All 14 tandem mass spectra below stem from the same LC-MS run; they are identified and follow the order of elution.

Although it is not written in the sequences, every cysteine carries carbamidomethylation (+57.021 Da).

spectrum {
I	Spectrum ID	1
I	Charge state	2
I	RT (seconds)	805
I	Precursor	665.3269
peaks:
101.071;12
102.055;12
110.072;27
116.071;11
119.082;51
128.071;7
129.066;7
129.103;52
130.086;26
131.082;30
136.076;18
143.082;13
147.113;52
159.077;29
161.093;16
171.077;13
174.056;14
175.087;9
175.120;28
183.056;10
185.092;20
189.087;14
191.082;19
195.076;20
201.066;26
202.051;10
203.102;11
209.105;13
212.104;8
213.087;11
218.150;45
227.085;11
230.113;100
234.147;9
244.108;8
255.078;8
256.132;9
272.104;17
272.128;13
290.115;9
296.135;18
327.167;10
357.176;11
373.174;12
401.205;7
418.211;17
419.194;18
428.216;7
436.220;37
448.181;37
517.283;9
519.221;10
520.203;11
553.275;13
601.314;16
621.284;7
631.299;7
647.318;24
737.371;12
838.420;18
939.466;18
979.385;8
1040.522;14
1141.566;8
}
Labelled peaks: 147.113 y1 +K; 234.147 y2 +S; 737.371 y7; 838.420 y8 +T; 939.466 y9 +T; 1040.522 y10 +T; 1141.566 y11 +T; 189.087 b2 +ST; 129.103 y1-H2O; 130.086 y1-NH3; 171.077 b2-H2O; 272.128 b3-H2O; 373.174 b4-H2O; 161.093 a2; 102.055 imm E
Top hit: STTTTTTTTEASK (prob. 0.99)
Calculated monoisotopic mass: 1328.6307 Da
Precursor mass error: +6.4 ppm
Protein match: Leucine-rich repeat-containing protein let-4 (sym-1, G5EFP4)

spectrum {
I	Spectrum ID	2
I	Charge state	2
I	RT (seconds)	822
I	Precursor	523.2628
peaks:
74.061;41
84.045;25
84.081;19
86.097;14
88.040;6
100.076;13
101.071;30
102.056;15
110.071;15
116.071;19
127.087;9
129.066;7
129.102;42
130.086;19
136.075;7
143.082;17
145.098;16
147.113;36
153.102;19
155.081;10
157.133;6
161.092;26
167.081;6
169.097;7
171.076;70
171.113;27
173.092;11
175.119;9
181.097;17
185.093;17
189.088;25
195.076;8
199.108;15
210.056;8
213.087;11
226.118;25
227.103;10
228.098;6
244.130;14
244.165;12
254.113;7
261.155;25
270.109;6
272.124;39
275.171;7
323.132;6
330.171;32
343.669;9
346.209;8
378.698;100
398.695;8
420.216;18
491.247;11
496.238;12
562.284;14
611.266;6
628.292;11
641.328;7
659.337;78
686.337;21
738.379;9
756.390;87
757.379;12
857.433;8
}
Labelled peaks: 147.113 y1 +K; 261.155 y2 +N; 491.247 y4 +TE; 562.284 y5 +A; 659.337 y6 +P; 330.171 y6^2+; 756.390 y7 +P; 378.698 y7^2+; 857.433 y8 +T; 189.088 b2 +ST; 129.102 y1-H2O; 130.086 y1-NH3; 244.130 y2-NH3; 641.328 y6-H2O; 738.379 y7-H2O; 420.216 y8-H2O^2+; 171.076 b2-H2O; 272.124 b3-H2O; 161.092 a2; 145.098 internal AT-CO; 155.081 internal AT-H2O; 169.097 internal PA; 171.113 internal TP-CO; 173.092 internal AT; 181.097 internal TP-H2O; 199.108 internal TP; 496.238 internal PPATE; 74.061 imm T; 84.045 imm E-H2O; 84.081 imm K-NH3; 102.056 imm E
Top hit: STTPPATENK (prob. 0.99)
Calculated monoisotopic mass: 1044.5088 Da
Precursor mass error: +2.2 ppm
Protein match: Nucleolar protein 16 (CELE_F49E2.5, A0A4V0IKJ7)

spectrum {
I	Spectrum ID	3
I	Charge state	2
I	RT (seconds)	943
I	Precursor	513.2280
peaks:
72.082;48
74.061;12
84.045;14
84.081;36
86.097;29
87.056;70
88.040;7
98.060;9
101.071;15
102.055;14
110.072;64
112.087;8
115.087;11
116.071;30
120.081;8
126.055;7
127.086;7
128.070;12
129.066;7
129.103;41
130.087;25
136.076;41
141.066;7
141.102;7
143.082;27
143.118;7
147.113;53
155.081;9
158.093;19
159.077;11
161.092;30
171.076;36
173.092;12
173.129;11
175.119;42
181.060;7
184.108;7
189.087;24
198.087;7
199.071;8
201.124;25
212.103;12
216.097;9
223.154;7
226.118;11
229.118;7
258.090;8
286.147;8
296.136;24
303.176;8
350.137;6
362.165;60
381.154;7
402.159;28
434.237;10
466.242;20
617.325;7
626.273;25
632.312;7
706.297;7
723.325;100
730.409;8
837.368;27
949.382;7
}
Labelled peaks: 175.119 y1 +R; 303.176 y2 +Q; 466.242 y3 +Y; 626.273 y4 +C; 723.325 y5 +P; 362.165 y5^2+; 837.368 y6 +N; 189.087 b2 +ST; 158.093 y1-NH3; 706.297 y5-NH3; 171.076 b2-H2O; 161.092 a2; 74.061 imm T; 84.045 imm Q-NH3; 87.056 imm N; 101.071 imm Q; 112.087 imm R-NH3; 136.076 imm Y
Top hit: STNPCYQR (prob. 0.99)
Calculated monoisotopic mass: 1024.4396 Da
Precursor mass error: +1.8 ppm

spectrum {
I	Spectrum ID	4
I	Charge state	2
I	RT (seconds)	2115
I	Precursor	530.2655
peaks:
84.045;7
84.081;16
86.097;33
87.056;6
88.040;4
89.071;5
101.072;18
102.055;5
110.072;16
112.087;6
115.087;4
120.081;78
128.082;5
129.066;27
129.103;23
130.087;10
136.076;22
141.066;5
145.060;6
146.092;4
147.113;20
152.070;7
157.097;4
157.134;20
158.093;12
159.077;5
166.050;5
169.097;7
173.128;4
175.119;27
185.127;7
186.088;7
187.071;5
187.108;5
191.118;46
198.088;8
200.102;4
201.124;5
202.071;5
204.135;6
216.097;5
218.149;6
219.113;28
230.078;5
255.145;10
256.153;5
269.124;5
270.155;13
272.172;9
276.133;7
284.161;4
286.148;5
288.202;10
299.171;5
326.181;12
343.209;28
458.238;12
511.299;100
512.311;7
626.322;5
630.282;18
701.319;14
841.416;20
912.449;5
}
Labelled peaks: 175.119 y1 +R; 343.209 y3 +PA; 511.299 y5 +PA; 256.153 y5^2+; 626.322 y6 +D; 841.416 y9 +GSA; 912.449 y10 +A; 219.113 b2 +FA; 276.133 b3 +G; 158.093 y1-NH3; 326.181 y3-NH3; 191.118 a2; 101.072 internal AG-CO; 129.066 internal AG; 141.066 internal SA-H2O; 145.060 internal GS; 159.077 internal SA; 169.097 internal PA; 187.071 internal AD; 198.088 internal AGS-H2O; 216.097 internal AGS; 88.040 imm D; 112.087 imm R-NH3; 120.081 imm F
Top hit: FAGSADPAPAR (prob. 0.99)
Calculated monoisotopic mass: 1058.5145 Da
Precursor mass error: +1.8 ppm
Protein match: Protein YIF1 (yif-1, Q2PJ77)

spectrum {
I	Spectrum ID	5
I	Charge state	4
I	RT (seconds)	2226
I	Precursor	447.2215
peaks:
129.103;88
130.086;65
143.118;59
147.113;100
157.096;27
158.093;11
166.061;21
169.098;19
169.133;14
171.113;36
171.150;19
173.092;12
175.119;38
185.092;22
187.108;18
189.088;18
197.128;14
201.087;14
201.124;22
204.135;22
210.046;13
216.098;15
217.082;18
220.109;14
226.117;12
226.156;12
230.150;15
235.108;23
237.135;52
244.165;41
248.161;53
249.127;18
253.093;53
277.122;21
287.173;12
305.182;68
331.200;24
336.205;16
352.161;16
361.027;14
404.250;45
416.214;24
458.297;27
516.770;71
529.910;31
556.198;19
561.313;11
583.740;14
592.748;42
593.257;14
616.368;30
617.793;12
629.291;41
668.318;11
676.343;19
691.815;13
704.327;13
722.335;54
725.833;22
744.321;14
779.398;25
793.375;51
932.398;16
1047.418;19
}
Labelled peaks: 147.113 y1 +K; 248.161 y2 +T; 305.182 y3 +G; 404.250 y4 +V; 516.770 y9^2+; 617.793 y11^2+ +SD; 668.318 y12^2+ +T; 725.833 y13^2+ +D; 529.910 y14^3+ +H; 336.205 b3 +VVH; 226.117 b4^2+ +D; 691.815 b12^2+; 129.103 y1-H2O; 130.086 y1-NH3; 230.150 y2-H2O; 287.173 y3-H2O; 171.150 a2; 352.161 internal VHD
Top hit: VVHDTSDLRDEDVGTK (prob. 0.99)
Calculated monoisotopic mass: 1784.8541 Da
Precursor mass error: +1.6 ppm
Protein match: T-complex protein 1 subunit gamma (cct-3, Q9N4J8)

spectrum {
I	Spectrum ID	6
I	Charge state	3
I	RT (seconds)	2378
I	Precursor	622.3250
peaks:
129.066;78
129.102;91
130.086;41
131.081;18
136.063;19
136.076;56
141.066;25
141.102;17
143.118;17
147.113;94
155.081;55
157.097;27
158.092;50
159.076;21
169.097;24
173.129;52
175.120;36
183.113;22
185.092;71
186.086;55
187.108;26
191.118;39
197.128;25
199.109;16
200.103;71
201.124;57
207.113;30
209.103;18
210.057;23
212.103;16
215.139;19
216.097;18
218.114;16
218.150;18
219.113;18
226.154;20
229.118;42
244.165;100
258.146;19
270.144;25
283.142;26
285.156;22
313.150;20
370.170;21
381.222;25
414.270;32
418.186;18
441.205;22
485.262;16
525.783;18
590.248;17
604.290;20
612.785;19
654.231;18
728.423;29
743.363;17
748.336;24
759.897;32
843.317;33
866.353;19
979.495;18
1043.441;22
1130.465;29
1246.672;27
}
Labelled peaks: 147.113 y1 +K; 244.165 y2 +P; 381.222 y3 +H; 191.118 y3^2+; 728.423 y6 +PHL; 525.783 y9^2+ +AHN; 1246.672 y11 +PV; 759.897 y14^2+ +GSQ; 129.066 b2 +GA; 200.103 b3 +A; 129.102 y1-H2O; 130.086 y1-NH3; 226.154 y2-H2O; 313.150 internal SQP; 370.170 internal GSQP; 485.262 internal PHLH
Top hit: GAAFGSQPVAHNPHLHPK (prob. 0.99)
Calculated monoisotopic mass: 1863.9492 Da
Precursor mass error: +2.1 ppm
Protein match: COP9 signalosome complex subunit 3 (csn-3, Q9N425)

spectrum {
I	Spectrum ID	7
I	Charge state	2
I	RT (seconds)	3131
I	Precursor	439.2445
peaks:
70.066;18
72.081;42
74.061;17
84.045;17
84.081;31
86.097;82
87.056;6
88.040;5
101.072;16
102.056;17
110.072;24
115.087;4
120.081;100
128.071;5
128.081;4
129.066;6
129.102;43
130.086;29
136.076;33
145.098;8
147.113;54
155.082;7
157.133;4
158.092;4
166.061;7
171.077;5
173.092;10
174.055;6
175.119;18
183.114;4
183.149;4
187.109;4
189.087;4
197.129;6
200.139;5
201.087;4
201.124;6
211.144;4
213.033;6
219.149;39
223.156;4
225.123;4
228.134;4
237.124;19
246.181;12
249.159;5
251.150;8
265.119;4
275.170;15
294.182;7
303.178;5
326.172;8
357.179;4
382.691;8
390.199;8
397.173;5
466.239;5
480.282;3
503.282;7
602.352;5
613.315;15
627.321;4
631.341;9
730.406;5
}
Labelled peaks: 147.113 y1 +K; 275.170 y3 +GA; 390.199 y4 +D; 503.282 y5 +L; 631.341 y6 +Q; 730.406 y7 +V; 129.102 y1-H2O; 130.086 y1-NH3; 200.139 y2-H2O; 201.124 y2-NH3; 219.149 a2; 129.066 internal GA; 228.134 internal VQ; 357.179 internal QLD; 72.081 imm V; 84.045 imm Q-NH3; 84.081 imm K-NH3; 86.097 imm L/I; 88.040 imm D; 101.072 imm Q; 120.081 imm F
Top hit: FVQLDGAK (prob. 0.90); else FLNLDQK (prob. 0.05)
Calculated monoisotopic mass: 876.4705 Da
Precursor mass error: +4.5 ppm
Protein match: RTP1_C1 domain-containing protein (ekl-6, Q22528)

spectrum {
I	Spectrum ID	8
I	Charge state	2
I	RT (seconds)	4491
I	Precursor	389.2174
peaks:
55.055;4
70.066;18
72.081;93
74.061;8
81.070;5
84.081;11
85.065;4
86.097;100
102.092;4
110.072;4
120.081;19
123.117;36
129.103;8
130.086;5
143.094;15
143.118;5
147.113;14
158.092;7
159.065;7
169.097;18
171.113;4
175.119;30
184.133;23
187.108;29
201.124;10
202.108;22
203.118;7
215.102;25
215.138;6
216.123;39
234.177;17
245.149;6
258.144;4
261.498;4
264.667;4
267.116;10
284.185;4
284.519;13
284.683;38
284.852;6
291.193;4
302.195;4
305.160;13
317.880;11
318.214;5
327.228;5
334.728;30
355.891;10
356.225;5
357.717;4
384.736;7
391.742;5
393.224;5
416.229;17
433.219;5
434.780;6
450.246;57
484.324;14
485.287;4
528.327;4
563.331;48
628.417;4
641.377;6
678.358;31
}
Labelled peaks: 175.119 y1 +R; 393.224 y3 +AF; 450.246 y4 +G; 563.331 y5 +I; 678.358 y6 +D; 215.102 b2 +VD; 158.092 y1-NH3; 305.160 y2-NH3; 433.219 y4-NH3; 187.108 a2; 143.118 internal IG-CO; 171.113 internal IG; 72.081 imm V; 86.097 imm L/I; 120.081 imm F
Top hit: VDIGAFR (prob. 0.99)
Calculated monoisotopic mass: 776.4181 Da
Precursor mass error: +2.8 ppm
Protein match: COP9 signalosome complex subunit 5 (csn-5, P91001)

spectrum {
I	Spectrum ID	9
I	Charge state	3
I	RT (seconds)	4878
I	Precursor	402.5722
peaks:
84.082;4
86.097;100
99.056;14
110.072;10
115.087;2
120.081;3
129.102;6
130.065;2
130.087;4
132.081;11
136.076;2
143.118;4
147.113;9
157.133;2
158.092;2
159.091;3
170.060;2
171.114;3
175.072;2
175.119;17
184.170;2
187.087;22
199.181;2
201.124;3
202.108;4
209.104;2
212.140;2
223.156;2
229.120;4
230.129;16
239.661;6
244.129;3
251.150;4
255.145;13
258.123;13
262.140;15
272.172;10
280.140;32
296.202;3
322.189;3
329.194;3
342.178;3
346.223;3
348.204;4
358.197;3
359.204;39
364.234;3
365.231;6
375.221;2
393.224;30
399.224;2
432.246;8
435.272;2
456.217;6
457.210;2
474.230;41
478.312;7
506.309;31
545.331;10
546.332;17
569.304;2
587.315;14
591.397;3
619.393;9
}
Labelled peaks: 175.119 y1 +R; 272.172 y2 +P; 359.204 y3 +S; 474.230 y4 +D; 587.315 y5 +I; 280.140 b3 +AAH; 393.224 b4 +I; 506.309 b5 +L; 619.393 b6 +I; 158.092 y1-NH3; 255.145 y2-NH3; 342.178 y3-NH3; 456.217 y4-H2O; 569.304 y5-H2O; 115.087 a2; 365.231 a4; 478.312 a5; 591.397 a6; 201.124 internal ID-CO; 209.104 internal AH; 223.156 internal HI-CO; 229.120 internal ID; 251.150 internal HI; 322.189 internal AHI; 364.234 internal HIL; 435.272 internal AHIL; 86.097 imm L/I; 110.072 imm H
Top hit: AAHILIIDSPR (prob. 0.99)
Calculated monoisotopic mass: 1204.6928 Da
Precursor mass error: +1.6 ppm
Protein match: Carboxypeptidase (ctsa-2, Q94269)

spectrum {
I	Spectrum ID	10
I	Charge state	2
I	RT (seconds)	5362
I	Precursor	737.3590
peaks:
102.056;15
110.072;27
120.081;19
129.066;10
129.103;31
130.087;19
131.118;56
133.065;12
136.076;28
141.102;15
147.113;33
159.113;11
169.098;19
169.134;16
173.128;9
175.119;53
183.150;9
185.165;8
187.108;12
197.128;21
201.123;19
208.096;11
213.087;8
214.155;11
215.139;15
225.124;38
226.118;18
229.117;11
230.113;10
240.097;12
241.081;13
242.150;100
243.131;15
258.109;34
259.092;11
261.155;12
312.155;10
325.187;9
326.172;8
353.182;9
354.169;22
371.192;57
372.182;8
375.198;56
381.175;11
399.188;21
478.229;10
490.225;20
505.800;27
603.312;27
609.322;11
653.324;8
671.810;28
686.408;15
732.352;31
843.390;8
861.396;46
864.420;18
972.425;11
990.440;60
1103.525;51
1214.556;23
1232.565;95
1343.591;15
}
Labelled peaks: 175.119 y1 +R; 375.198 y3 +AE; 490.225 y4 +D; 603.312 y5 +L; 732.352 y6 +E; 861.396 y7 +E; 990.440 y8 +E; 1103.525 y9 +L; 1232.565 y10 +E; 242.150 b2 +IQ; 371.192 b3 +E; 843.390 y7-H2O; 972.425 y8-H2O; 1214.556 y10-H2O; 1343.591 y11-NH3; 671.810 y11-H2O^2+; 225.124 b2-NH3; 353.182 b3-H2O; 354.169 b3-NH3; 214.155 a2; 201.123 internal LD-CO; 229.117 internal LD; 230.113 internal QE-CO; 240.097 internal QE-H2O; 241.081 internal EE-H2O; 258.109 internal QE; 259.092 internal EE; 102.056 imm E
Top hit: IQELEEELDAER (prob. 0.99)
Calculated monoisotopic mass: 1472.6995 Da
Precursor mass error: +2.7 ppm
Protein match: MYOsin heavy chain structural genes (myo-5, Q21000)

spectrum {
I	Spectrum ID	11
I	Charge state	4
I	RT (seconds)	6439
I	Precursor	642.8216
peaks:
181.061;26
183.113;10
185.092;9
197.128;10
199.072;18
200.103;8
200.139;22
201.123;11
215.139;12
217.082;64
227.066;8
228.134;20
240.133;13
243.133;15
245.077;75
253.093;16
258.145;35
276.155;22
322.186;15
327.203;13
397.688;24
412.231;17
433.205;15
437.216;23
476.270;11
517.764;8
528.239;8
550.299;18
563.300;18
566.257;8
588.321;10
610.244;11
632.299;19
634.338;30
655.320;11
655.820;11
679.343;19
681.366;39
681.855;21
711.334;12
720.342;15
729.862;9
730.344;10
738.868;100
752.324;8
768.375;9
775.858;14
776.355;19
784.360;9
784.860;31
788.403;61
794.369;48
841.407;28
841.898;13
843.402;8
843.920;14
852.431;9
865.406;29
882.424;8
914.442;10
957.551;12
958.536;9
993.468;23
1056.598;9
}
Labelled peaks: 276.155 y2 +EK; 476.270 y4 +SL; 563.300 y5 +S; 634.338 y6 +A; 588.321 y11^2+; 681.366 y13^2+ +AD; 738.868 y14^2+ +D; 788.403 y15^2+ +V; 852.431 y16^2+ +Q; 322.186 b3 +LAH; 437.216 b4 +D; 550.299 b5 +L; 679.343 b6 +E; 794.369 b7 +D; 397.688 b7^2+; 865.406 b8 +A; 433.205 b8^2+; 993.468 b9 +Q; 258.145 y2-H2O; 729.862 y14-H2O^2+; 730.344 y14-NH3^2+; 843.920 y16-NH3^2+; 776.355 b7-H2O; 183.113 internal SI-H2O; 200.103 internal AQ; 200.139 internal QV-CO; 201.123 internal SI; 215.139 internal LE-CO; 217.082 internal ED-CO; 227.066 internal ED-H2O; 228.134 internal QV; 243.133 internal LE; 245.077 internal ED; 253.093 internal HD
Top hit: LAHDLEDAQVDADRANSIASSLEK (prob. 0.99)
Calculated monoisotopic mass: 2567.2463 Da
Precursor mass error: +4.3 ppm
Protein match: MYOsin heavy chain structural genes (myo-5, Q21000)

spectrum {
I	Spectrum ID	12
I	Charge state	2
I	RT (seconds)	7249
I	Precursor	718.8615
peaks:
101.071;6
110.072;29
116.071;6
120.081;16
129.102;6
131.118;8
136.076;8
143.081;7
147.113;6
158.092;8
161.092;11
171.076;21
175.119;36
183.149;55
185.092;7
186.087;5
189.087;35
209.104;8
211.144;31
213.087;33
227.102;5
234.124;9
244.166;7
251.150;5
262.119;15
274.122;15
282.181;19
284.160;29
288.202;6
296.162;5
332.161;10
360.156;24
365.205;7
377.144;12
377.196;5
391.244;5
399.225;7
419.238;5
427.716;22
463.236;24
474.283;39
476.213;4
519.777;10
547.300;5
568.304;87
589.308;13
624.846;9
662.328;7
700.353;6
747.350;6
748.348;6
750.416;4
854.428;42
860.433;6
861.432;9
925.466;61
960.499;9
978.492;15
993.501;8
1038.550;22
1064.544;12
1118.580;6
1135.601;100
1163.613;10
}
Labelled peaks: 175.119 y1 +R; 288.202 y2 +L; 750.416 y6; 993.501 y9 +GAD; 1064.544 y10 +A; 1163.613 y11 +V; 662.328 y12^2+ +C; 274.122 b2 +LC; 158.092 y1-NH3; 136.076 imm Y
Top hit: LCVAGADDLYALR (prob. 0.90)
Calculated monoisotopic mass: 1435.7129 Da
Precursor mass error: -3.1 ppm
Protein match: Putative metallophosphoesterase F40B5.2 (F40B5.2, Q09320)

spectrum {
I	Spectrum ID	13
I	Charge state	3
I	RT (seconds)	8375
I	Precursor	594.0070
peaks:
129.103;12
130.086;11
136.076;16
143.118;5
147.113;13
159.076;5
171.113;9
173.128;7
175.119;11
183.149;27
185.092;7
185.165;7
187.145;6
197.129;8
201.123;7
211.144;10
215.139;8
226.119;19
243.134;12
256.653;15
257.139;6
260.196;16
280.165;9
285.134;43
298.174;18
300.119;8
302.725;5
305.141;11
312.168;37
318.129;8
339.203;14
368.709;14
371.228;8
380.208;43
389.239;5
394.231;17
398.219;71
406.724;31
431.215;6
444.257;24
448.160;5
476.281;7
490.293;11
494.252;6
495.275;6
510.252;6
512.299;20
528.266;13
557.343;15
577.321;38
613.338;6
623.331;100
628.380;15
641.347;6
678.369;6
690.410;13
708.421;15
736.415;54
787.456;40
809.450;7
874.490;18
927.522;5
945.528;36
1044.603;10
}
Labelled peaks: 147.113 y1 +K; 260.196 y2 +L; 389.239 y3 +E; 490.293 y4 +T; 577.321 y5 +S; 690.410 y6 +I; 787.456 y7 +P; 394.231 y7^2+; 874.490 y8 +S; 945.528 y9 +A; 1044.603 y10 +V; 285.134 b2 +HF; 398.219 b3 +L; 495.275 b4 +P; 623.331 b5 +Q; 312.168 b5^2+; 736.415 b6 +I; 368.709 b6^2+; 129.103 y1-H2O; 130.086 y1-NH3; 371.228 y3-H2O; 927.522 y9-H2O; 380.208 b3-H2O; 257.139 a2; 708.421 a6; 143.118 internal VA-CO; 159.076 internal AS; 171.113 internal VA; 173.128 internal IS-CO; 183.149 internal LP-CO; 185.092 internal SP; 201.123 internal IS; 211.144 internal LP; 215.139 internal EL-CO; 226.119 internal PQ; 243.134 internal EL; 280.165 internal SPI-H2O; 298.174 internal SPI; 300.119 internal STE-H2O; 318.129 internal STE; 339.203 internal LPQ; 431.215 internal ISTE; 528.266 internal PISTE; 641.347 internal PISTEL
Top hit: HFLPQIVASPISTELK (prob. 0.99)
Calculated monoisotopic mass: 1778.9931 Da
Precursor mass error: +3.4 ppm
Protein match: Small ribosomal subunit protein uS5m (mrps-5, Q93425)

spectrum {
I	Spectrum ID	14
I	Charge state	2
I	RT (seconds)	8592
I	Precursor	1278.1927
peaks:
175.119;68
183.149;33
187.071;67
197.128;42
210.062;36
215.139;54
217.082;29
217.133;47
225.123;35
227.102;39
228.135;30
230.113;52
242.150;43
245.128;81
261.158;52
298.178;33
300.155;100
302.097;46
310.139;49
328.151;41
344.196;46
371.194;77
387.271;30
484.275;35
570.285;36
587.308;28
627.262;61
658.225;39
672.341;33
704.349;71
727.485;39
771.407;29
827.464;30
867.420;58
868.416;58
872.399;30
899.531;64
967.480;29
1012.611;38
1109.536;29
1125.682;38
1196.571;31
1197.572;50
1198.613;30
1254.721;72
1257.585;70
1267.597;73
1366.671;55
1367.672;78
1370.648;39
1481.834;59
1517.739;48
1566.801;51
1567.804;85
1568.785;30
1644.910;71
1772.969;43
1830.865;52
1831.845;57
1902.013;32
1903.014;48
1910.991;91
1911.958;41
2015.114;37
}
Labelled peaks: 175.119 y1 +R; 387.271 y3 +VI; 727.485 y6 +NLI; 899.531 y8 +GD; 1012.611 y9 +L; 1125.682 y10 +I; 1254.721 y11 +E; 1644.910 y14 +YNI; 1772.969 y15 +Q; 1902.013 y16 +E; 2015.114 y17 +L; 1903.014 y16 isotope
Top hit: VNPTELEQYNIEILGDNLIVIR (prob. 0.99)
Calculated monoisotopic mass: 2554.3643 Da
Precursor mass error: +2.6 ppm

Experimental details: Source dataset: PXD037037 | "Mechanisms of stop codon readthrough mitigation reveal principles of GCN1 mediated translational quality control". Organisms in this study: Caenorhabditis elegans and Homo sapiens. Proteins were proteolysed with trypsin. Spectra were recorded on Q Exactive HF using HCD fragmentation.